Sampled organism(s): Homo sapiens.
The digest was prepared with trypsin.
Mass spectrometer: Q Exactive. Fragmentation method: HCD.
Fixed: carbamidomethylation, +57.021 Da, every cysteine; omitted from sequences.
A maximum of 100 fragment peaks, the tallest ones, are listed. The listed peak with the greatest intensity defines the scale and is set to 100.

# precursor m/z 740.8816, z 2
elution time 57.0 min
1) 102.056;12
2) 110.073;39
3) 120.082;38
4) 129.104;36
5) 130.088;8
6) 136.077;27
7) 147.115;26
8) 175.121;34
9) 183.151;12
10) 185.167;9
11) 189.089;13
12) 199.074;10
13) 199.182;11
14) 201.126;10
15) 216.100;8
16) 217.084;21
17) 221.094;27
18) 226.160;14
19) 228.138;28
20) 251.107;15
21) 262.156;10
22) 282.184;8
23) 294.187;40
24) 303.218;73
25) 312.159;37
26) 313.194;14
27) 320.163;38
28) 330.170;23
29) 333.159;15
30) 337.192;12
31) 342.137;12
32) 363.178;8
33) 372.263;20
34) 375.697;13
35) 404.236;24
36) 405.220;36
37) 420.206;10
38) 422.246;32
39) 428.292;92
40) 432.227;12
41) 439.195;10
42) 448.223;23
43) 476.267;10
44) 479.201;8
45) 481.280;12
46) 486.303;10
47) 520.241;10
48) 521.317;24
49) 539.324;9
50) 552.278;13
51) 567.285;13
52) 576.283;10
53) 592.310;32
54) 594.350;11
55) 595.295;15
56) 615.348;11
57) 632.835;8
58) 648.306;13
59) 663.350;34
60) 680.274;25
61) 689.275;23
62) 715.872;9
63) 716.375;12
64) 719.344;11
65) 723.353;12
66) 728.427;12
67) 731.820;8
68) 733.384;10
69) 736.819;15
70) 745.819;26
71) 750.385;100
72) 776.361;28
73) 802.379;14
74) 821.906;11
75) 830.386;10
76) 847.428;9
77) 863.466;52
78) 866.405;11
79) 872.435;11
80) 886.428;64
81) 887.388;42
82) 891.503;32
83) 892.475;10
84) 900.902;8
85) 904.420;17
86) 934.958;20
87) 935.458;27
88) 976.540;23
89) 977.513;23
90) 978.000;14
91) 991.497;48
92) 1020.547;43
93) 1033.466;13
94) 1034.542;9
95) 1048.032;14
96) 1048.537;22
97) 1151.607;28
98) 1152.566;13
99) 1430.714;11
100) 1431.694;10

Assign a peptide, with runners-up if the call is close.
DTLMEYLENPKK (almost certain, 99%)

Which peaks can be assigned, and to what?
102.056 → Imm-E
129.104 → y1-H2O
130.088 → y1-NH3
136.077 → Imm-Y
147.115 → y1
189.089 → a2
199.074 → b2-H2O
217.084 → b2
312.159 → b3-H2O
330.170 → b3
372.263 → y3
486.303 → y4
567.285 → y9-H2O++
576.283 → y9++
615.348 → y5
632.835 → y10++
728.427 → y6
866.405 → b7
891.503 → y7
1020.547 → y8
1151.607 → y9

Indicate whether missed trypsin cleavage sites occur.
The enzyme failed to cut after K11, giving a count of 1.

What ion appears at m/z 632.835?
For m/z 632.835, the assignment is y10++: the last 10 residues (LMEYLENPKK), charge 2+.